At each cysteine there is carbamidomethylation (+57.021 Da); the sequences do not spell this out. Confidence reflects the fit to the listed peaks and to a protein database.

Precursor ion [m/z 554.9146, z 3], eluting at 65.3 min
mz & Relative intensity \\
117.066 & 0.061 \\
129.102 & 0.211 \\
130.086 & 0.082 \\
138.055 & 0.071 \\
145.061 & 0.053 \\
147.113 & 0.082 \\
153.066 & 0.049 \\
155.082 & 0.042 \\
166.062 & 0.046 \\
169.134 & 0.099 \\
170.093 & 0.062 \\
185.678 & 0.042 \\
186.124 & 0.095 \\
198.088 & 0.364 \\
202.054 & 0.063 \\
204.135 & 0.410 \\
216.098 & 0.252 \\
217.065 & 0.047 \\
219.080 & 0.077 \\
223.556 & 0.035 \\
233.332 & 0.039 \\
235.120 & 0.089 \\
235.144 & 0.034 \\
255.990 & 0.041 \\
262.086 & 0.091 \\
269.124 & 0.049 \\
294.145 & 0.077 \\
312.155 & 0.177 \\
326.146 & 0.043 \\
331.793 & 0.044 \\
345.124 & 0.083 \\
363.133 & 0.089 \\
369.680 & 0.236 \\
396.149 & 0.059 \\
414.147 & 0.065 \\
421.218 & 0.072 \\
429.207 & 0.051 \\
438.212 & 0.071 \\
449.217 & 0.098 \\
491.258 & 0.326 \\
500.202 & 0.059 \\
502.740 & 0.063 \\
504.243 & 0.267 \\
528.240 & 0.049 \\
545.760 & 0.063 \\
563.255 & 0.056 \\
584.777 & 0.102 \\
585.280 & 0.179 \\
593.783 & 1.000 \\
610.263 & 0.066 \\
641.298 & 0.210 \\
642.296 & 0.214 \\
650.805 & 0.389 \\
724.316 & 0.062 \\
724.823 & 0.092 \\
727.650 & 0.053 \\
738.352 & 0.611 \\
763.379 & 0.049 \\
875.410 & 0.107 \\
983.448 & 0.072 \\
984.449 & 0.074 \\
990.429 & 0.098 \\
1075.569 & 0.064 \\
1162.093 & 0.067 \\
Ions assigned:
y_1 147.11
y_2 204.14
y_6 504.24
y_7 641.30
y_8 738.35
y_8(2+) 369.68
y_9 875.41
y_9(2+) 438.21
y_10 990.43
y_12(2+) 593.78
y_13(2+) 650.81
y_14(2+) 724.32
b_2 145.06
b_3 216.10
b_4 363.13
y_1-18 129.10
y_1-17 130.09
y_2-18 186.12
y_5-18 429.21
y_12-18(2+) 584.78
y_13-17(2+) 642.30
b_3-18 198.09
b_4-18 345.12
a_2 117.07
internal-AM[Oxidation] 219.08
internal-HP 235.12
internal-M[Oxidation]N 262.09
internal-PVD 312.16
internal-PVDH 449.22
y_14(2+)+i 724.82
Potential peptides:
1. GSAM[Oxidation]NPVDHPHGGGEGK (prob. 99%)
Mass error: +0.2 ppm | Matched intensity: 72% | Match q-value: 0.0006 | From protein: Large ribosomal subunit protein uL2 (rplB, P56030) | Location: 223-239 | Protein's organism: Helicobacter pylori | Stretches of unproven order: G1-S2, P6-V7, G12-E15

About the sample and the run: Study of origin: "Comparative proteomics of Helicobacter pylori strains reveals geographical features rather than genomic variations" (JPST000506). Experimental condition: organism: Helicobacter pylori. Digestion enzyme: trypsin.